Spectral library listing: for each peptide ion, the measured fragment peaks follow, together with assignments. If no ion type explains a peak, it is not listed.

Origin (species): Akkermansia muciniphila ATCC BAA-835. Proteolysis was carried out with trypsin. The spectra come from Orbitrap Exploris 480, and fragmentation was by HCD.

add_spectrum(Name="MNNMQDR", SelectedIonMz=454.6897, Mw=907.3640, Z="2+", ions=[(104.053, 97, "imm(M)"), (112.087, 3, "imm(R-NH3)"), (175.119, 39, "y1"), (218.097, 6, "a2"), (229.063, 18, "b2-NH3"), (229.093, 5, "NN internal"), (246.091, 26, "b2"), (290.145, 11, "y2"), (343.106, 12, "b3-NH3"), (360.132, 8, "b3"), (380.656, 3, "y6-NH3²⁺"), (401.175, 8, "y3-NH3"), (418.204, 35, "y3"), (446.172, 3, "prec-NH3²⁺"), (549.244, 34, "y4"), (646.262, 15, "y5-NH3"), (663.287, 100, "y5"), (760.304, 35, "y6-NH3"), (777.331, 93, "y6")])
Confidence: very strong, 99%

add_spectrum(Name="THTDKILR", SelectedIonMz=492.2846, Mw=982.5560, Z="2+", ions=[(110.071, 11, "imm(H)"), (112.087, 4, "imm(R-NH3)"), (175.119, 28, "y1"), (211.119, 14, "a2"), (239.114, 66, "b2"), (312.167, 26, "a3"), (340.161, 7, "b3"), (401.287, 5, "y3"), (432.757, 27, "y7-H2O²⁺"), (441.762, 34, "y7²⁺"), (483.283, 51, "prec-H2O²⁺"), (529.379, 19, "y4"), (644.410, 26, "y5"), (727.447, 10, "y6-H2O"), (728.435, 6, "y6-NH3"), (745.456, 100, "y6")])
Confidence: very strong, 99%

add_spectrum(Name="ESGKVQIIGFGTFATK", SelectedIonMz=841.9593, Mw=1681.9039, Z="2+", ions=[(120.081, 10, "imm(F)"), (129.102, 55, "y1-H2O"), (130.086, 4, "y1-NH3"), (147.113, 11, "y1"), (186.123, 46, "GK internal"), (228.134, 5, "VQ internal"), (230.149, 5, "y2-H2O"), (248.160, 23, "y2"), (273.156, 6, "SGK internal"), (319.197, 16, "y3"), (341.218, 4, "VQI internal"), (384.187, 24, "b4-H2O"), (402.198, 19, "b4"), (466.265, 15, "y4"), (473.274, 10, "a5"), (483.256, 47, "b5-H2O"), (501.267, 47, "b5"), (567.313, 6, "y5"), (611.314, 11, "b6-H2O"), (624.335, 29, "y6"), (629.324, 22, "b6"), (696.406, 7, "y13-H2O²⁺"), (705.412, 10, "y13²⁺"), (714.419, 5, "a7"), (724.398, 17, "b7-H2O"), (733.922, 12, "y14²⁺"), (742.409, 26, "b7"), (771.406, 17, "y7"), (777.436, 11, "y15²⁺"), (810.421, 7, "y8-H2O"), (828.425, 100, "y8"), (832.953, 73, "prec-H2O²⁺"), (837.484, 12, "b8-H2O"), (855.494, 20, "b8"), (912.506, 4, "b9"), (923.498, 6, "y9-H2O"), (941.509, 86, "y9"), (1036.576, 5, "y10-H2O"), (1054.591, 52, "y10"), (1059.582, 4, "b10"), (1164.634, 10, "y11-H2O"), (1165.627, 30, "y11-NH3"), (1182.651, 77, "y11"), (1199.649, 5, "b12-H2O"), (1217.661, 4, "b12"), (1263.713, 4, "y12-H2O"), (1281.720, 54, "y12")])
Confidence: very strong, 99%